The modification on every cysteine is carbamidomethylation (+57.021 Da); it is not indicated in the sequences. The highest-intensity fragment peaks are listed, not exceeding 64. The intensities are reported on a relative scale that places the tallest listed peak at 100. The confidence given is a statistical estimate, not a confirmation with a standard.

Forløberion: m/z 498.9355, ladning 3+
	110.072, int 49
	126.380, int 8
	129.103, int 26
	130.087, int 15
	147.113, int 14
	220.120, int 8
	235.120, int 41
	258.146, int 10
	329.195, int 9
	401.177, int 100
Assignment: REDPHTVAVTIEK
Confidence in the match: possible, 60%
Other candidates: another sequence or form (possible, 40%)
Precursor neutral mass: 1493.785 Da
Peaks accounted for:
| m/z | ion |
|---|---|
| 110.072 | imm. H |
| 129.103 | y1-H2O |
| 130.087 | y1-NH3 |
| 147.113 | y1 |
| 235.120 | internal PH |
| 258.146 | y2-H2O |
| 401.177 | b3 |

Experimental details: Source species: Microbacterium sp. The sample: strain: HG3. Proteolysis was carried out with trypsin. Spectrometer: Q Exactive HF.